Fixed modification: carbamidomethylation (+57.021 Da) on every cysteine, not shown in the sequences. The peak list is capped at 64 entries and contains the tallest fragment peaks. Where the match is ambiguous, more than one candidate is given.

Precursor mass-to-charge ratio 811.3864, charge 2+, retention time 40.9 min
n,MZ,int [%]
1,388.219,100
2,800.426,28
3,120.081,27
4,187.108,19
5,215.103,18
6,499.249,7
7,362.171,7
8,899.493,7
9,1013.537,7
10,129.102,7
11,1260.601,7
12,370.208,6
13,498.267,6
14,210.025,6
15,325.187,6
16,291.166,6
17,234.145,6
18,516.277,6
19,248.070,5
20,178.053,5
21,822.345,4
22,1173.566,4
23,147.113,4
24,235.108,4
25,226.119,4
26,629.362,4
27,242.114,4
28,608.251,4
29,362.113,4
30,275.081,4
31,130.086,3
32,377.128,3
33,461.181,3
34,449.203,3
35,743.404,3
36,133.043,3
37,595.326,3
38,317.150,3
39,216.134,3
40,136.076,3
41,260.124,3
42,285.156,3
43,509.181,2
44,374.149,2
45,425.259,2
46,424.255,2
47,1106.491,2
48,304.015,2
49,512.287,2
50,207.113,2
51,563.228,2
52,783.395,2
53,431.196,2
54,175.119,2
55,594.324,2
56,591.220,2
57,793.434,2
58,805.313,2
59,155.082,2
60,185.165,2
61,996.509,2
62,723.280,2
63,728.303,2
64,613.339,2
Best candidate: DVFSCNVGNLQPGSK, 0.99
Formula: C68H108N20O24S
Explained intensity: 86%
Bond coverage: 13 of 14
Source protein: von Willebrand factor A domain-containing protein 5A (VWA5A, O00534)
Protein positions: 108-122
Organism: Homo sapiens
Order not shown by the fragments: D1-V2
What each peak is:
120.081 F immonium
129.102 y1-18
130.086 y1-17
133.043 C(cam) immonium
147.113 y1
155.082 PG internal
187.108 a2
207.113 FS-28 internal
215.103 b2
216.134 y2-18
226.119 QP internal
234.145 y2
235.108 FS internal
242.114 PGS internal
248.070 SC internal
275.081 CN internal
285.156 GNL internal
291.166 y3
362.113 SCN internal
362.171 b3
370.208 y4-18
374.149 CNV internal
388.219 y4
431.196 b4-18
449.203 b4
461.181 SCNV internal
498.267 y5-18
499.249 y5-17
509.181 FSCN internal
516.277 y5
591.220 b5-18
629.362 y6
723.280 b6
743.404 y7
783.395 y8-17
800.426 y8
805.313 b7-17
822.345 b7
899.493 y9
996.509 y10-17
1013.537 y10
1106.491 b10
1173.566 y11
1260.601 y12

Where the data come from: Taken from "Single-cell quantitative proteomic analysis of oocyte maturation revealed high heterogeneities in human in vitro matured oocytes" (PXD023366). The sample comes from Homo sapiens. Experimental condition: material: oocyte (single cell); time: germinal vesicle stage; treatment: none (immature). Protease for the digest: trypsin. Data were collected with HCD fragmentation on Q Exactive HF.